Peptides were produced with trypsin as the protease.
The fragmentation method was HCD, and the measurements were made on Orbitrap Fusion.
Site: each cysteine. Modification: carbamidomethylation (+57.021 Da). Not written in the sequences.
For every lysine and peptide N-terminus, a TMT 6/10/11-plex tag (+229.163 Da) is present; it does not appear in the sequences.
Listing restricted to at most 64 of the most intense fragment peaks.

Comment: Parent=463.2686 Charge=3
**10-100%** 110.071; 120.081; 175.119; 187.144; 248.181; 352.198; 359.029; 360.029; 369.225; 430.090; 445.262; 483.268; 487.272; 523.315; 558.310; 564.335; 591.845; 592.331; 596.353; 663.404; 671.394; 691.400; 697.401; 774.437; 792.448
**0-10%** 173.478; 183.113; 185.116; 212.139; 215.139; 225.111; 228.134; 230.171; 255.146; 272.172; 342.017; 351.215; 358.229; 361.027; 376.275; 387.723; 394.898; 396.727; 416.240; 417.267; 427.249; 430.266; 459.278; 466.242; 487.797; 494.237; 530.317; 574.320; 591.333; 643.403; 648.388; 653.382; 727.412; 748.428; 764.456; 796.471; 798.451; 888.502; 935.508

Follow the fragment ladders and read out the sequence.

Precursor: m/z 463.2686; charge: 3+; neutral mass: 1386.784 Da.

y ladder from the C-terminus, baseline water + proton = 19.018:
y1 175.119: +156.101 = R
y2 272.172: +97.053 = P
y3 369.225: +97.053 = P
y4 483.268: +114.043 = N
y5 596.353: +113.085 = L/I
y6 697.401: +101.048 = T
y7 796.471: +99.070 = V
What is left from the last y ion to MH+: 591.32 = unidentified residues

b series from the N-terminal end, starting value H+ (1.007):
b? 358.229: +357.222 = possibly Q, or A + G, after taking off the terminal +229.16 (order not shown)
b? 445.262: +87.033 = S
b? 592.331: +147.069 = F
b? 691.400: +99.069 = V
b? 792.448: +101.048 = T

These steps get as far as [gap 357.222]SFVTLNPPR, leaving the gaps open. Leu and Ile weigh the same, so both are written L.

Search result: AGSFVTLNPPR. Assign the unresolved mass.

357.222 = (+229.16)-AG (calculated 357.222)
Peptide mass: 1386.782 Da (calculated).

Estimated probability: 0.99
Assigned peaks:
120.08 → imm F
175.12 → y1
185.12 → y3++
187.14 → int(TL-CO)
215.14 → int(TL)
228.13 → int(LN)
230.17 → tag ion
255.15 → y2-NH3
272.17 → y2
351.22 → y3-H2O
352.20 → y3-NH3
358.23 → b2
369.23 → y3
417.27 → a3
427.25 → b3-H2O
445.26 → b3
466.24 → y4-NH3
483.27 → y4
564.34 → a4
574.32 → b4-H2O
592.33 → b4
596.35 → y5
663.40 → a5
691.40 → b5
697.40 → y6
764.46 → a6
774.44 → b6-H2O
792.45 → b6
796.47 → y7